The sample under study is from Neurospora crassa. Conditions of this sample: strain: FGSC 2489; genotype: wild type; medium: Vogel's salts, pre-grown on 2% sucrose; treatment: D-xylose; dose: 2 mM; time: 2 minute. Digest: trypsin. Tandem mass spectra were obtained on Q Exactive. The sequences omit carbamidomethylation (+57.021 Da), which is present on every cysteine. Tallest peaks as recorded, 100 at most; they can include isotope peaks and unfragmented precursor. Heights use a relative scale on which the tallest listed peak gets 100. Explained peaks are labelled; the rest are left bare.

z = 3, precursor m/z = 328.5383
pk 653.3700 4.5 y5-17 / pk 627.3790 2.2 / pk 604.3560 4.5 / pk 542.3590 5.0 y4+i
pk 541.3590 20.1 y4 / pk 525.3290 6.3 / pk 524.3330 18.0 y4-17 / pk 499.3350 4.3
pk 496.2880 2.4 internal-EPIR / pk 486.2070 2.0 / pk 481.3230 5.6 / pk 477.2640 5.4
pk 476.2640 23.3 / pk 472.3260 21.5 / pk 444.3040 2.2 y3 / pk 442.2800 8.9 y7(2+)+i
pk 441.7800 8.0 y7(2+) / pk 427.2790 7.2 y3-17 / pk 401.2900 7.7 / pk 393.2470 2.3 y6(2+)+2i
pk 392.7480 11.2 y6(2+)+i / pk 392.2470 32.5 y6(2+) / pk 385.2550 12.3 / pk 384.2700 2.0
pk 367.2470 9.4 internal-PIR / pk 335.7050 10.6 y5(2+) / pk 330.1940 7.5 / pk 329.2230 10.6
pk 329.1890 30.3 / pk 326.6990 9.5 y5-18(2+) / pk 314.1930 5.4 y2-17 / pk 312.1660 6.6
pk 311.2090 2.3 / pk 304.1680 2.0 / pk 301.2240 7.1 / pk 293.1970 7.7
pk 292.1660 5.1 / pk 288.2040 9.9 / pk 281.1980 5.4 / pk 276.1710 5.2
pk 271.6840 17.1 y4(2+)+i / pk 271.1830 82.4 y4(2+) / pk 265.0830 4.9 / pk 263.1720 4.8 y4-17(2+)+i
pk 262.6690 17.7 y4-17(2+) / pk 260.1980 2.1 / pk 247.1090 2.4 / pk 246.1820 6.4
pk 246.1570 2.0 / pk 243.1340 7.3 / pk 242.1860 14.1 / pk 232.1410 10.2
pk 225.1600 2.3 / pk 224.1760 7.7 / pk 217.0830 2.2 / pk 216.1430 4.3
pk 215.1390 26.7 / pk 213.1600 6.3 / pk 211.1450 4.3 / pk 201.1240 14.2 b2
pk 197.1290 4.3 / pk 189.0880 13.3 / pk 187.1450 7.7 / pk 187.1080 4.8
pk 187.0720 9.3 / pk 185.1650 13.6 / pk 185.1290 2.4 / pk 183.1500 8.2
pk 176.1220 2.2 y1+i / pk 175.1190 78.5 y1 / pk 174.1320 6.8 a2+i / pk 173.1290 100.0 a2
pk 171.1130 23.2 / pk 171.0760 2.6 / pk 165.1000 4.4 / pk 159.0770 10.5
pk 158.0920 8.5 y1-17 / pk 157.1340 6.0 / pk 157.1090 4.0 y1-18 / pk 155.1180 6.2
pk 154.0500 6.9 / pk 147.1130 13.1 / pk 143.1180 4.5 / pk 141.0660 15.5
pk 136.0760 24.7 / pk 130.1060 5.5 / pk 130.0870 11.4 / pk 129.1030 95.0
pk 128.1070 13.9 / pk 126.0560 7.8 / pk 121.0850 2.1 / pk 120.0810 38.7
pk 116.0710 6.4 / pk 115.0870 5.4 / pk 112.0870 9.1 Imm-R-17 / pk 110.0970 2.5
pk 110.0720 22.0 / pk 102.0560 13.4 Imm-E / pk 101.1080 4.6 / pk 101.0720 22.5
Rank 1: TVLEPIRR
Match confidence: 99%
Not ruled out: none
Calculated monoisotopic mass: 982.5924 Da | Mass error: +0.7 ppm | From protein: Pyridine nucleotide-disulfide oxidoreductase (ndi-1, Q7RXQ5) | Protein positions: 95-102 | Organism: Neurospora crassa | Precursor neutral mass: 982.593 Da | Residues whose order the peaks leave open: I6-R7